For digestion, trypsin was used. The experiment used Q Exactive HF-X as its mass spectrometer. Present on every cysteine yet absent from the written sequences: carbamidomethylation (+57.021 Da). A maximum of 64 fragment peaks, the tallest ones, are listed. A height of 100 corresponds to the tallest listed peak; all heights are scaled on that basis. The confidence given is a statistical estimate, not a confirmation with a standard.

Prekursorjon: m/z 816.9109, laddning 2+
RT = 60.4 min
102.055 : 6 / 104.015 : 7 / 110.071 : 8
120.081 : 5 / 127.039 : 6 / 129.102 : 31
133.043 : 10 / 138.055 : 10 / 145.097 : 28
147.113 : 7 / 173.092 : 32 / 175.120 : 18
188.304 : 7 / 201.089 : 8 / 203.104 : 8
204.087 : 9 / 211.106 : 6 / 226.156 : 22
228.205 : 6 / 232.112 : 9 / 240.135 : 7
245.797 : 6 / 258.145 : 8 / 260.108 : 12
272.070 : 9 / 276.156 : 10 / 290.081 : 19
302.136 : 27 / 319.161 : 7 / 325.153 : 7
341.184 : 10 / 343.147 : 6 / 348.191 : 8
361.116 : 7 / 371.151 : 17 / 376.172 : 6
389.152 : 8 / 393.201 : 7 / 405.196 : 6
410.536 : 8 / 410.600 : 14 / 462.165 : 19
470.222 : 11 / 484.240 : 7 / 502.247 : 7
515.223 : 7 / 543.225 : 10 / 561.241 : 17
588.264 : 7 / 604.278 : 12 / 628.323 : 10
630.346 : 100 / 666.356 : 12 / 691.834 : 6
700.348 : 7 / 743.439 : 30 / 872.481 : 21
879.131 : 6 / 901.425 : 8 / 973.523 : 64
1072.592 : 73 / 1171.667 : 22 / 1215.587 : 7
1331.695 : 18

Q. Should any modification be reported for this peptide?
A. No modification to report.

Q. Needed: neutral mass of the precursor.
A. Neutral mass: 1631.807 Da; formula: (m/z − 1.00728) × 2.

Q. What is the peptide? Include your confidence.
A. TAECVVTELPKEEK - 0.99

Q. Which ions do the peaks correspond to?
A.
m/z 102.055: imm. E
m/z 129.102: y1-H2O
m/z 133.043: imm. C(cam)
m/z 145.097: a2
m/z 147.113: y1
m/z 173.092: b2
m/z 201.089: internal AE
m/z 226.156: internal PK
m/z 232.112: internal CV-CO
m/z 258.145: y2-H2O
m/z 260.108: internal CV
m/z 272.070: internal EC-H2O
m/z 276.156: y2
m/z 290.081: internal EC
m/z 302.136: b3
m/z 361.116: internal AEC
m/z 389.152: internal ECV
m/z 405.196: y3
m/z 462.165: b4
m/z 484.240: internal PKEE
m/z 543.225: b5-H2O
m/z 561.241: b5
m/z 630.346: y5
m/z 666.356: y11++
m/z 743.439: y6
m/z 872.481: y7
m/z 973.523: y8
m/z 1072.592: y9
m/z 1171.667: y10
m/z 1331.695: y11

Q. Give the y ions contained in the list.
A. y1, y2, y3, y5, y6, y7, y8, y9, y10 and y11.

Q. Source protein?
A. Heat shock protein 60 (DPMN_062056, A0A9D4HIY9, Dreissena polymorpha), residues 546 to 559.